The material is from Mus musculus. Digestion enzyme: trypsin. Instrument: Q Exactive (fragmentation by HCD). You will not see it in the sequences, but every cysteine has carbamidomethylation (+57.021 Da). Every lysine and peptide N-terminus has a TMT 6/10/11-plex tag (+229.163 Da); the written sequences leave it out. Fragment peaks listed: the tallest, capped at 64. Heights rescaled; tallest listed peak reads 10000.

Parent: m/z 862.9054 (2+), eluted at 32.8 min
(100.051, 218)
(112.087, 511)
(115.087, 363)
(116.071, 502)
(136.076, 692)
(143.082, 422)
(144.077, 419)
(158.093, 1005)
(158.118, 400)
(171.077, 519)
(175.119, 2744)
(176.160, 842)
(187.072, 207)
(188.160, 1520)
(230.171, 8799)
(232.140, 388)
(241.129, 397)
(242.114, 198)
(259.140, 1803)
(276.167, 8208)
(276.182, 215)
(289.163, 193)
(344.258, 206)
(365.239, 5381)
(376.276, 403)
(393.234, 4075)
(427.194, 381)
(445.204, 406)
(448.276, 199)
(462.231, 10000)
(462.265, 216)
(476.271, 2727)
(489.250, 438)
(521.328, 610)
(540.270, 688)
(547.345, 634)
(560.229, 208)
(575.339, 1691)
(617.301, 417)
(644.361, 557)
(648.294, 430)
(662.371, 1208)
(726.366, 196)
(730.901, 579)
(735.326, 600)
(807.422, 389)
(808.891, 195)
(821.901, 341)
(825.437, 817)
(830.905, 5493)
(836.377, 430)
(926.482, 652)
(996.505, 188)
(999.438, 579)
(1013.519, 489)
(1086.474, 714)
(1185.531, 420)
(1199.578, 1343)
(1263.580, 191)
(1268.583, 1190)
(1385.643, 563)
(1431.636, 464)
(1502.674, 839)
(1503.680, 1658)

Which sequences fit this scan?
YM[Oxidation]VSYTSADGETR 0.99

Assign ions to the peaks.
m/z 112.087: imm R-NH3
m/z 136.076: imm Y
m/z 158.093: y1-NH3
m/z 175.119: y1
m/z 187.072: internal AD
m/z 230.171: whole tag
m/z 259.140: y2-NH3
m/z 276.167: y2
m/z 365.239: a1
m/z 393.234: b1
m/z 445.204: y4-NH3
m/z 462.231: y4
m/z 476.271: b2-CH4SO
m/z 540.270: b2
m/z 560.229: y5-NH3
m/z 575.339: b3-CH4SO
m/z 648.294: y6
m/z 662.371: b4-CH4SO
m/z 726.366: b4
m/z 735.326: y7
m/z 825.437: b5-CH4SO
m/z 830.905: parent-CH4SO^2
m/z 836.377: y8
m/z 926.482: b6-CH4SO
m/z 999.438: y9
m/z 1013.519: b7-CH4SO
m/z 1086.474: y10
m/z 1185.531: y11
m/z 1199.578: b9-CH4SO
m/z 1263.580: b9
m/z 1268.583: y12-CH4SO
m/z 1385.643: b11-CH4SO
m/z 1431.636: b11-H2O

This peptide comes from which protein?
Tenascin-N (Tnn, Q80Z71), residues 649 to 661.

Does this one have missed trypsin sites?
Zero missed sites.

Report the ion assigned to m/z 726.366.
The identity of the m/z 726.366 peak is b4: the first 4 residues (YMVS), charge 1+.

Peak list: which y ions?
y1, y2, y4, y6, y7, y8, y9, y10 and y11.